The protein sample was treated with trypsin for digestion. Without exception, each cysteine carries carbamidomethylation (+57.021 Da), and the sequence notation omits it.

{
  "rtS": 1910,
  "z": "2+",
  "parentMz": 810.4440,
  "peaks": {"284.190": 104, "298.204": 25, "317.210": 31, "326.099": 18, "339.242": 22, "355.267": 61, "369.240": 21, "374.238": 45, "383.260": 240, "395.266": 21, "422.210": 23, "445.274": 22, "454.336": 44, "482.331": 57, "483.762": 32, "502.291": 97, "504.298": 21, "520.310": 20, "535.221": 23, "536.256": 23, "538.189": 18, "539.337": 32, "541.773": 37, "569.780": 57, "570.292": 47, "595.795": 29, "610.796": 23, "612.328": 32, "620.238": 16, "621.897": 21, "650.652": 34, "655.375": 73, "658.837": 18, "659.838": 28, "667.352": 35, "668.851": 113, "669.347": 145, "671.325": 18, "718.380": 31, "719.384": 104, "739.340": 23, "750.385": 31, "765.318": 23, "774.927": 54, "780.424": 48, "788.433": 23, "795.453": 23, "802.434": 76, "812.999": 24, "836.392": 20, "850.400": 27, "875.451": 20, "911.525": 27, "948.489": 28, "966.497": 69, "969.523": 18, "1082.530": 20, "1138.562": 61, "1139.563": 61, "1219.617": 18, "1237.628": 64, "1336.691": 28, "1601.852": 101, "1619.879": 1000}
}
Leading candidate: ALVVVGDGNGHVGAGLGK (confidence 99%)
PTMs: none
Molecular formula: C70H118N22O22
Peptide ends: one end was not made by the enzyme
Stretches of unproven order: G6-D7, G8-N9, G10-V12, G15-K18
Explained peaks:
| m/z | ion |
|---|---|
| 1619.879 | prec |
| 383.260 | b4 |
| 669.347 | y15^2+ M+1 |
| 668.851 | y15^2+ |
| 284.190 | b3 |
| 502.291 | y6 |
| 966.497 | y11 |
| 1237.628 | y14 |
| 1138.562 | y13 |
| 1139.563 | y13 M+1 |
| 355.267 | a4 |
| 569.780 | y13^2+ |
| 482.331 | b5 |
| 774.927 | y17^2+ |
| 374.238 | y4 |
| 454.336 | a5 |
| 483.762 | y11^2+ |
| 718.380 | y16^2+ |
| 659.838 | y15-H2O^2+ |
| 1336.691 | y15 |
| 610.796 | y14-NH3^2+ |
| 795.453 | y9 |
| 445.274 | y5 |
| 1219.617 | y14-H2O |